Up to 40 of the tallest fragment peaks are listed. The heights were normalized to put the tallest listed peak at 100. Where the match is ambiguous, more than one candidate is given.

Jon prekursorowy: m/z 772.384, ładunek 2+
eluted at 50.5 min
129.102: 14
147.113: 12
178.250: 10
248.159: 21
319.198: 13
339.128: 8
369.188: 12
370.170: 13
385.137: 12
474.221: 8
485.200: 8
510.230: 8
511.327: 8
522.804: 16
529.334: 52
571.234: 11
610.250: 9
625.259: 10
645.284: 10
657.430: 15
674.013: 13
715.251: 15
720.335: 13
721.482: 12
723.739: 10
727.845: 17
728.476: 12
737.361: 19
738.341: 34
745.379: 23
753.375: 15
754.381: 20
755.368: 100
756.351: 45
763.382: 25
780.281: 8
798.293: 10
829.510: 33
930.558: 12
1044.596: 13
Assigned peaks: 529.334 y5+, 829.510 y8+, 763.382 p-H2O++, 248.159 y2+, 522.804 y10++, 657.430 y6+, 715.251 b7+, 129.102 y1-H2O+, 1044.596 y10+, 319.198 y3+, 147.113 y1+, 930.558 y9+, 385.137 b4+, 798.293 b8-H2O+, 511.327 y5-H2O+
Top candidate: EN[-17.0265]GTDNTTAKPLATK [0.70]
Observed mass: 1542.753 Da

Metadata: Sample conditions: organism: Saccharomyces cerevisiae. For digestion, trypsin was used. MS/MS fragmentation: HCD.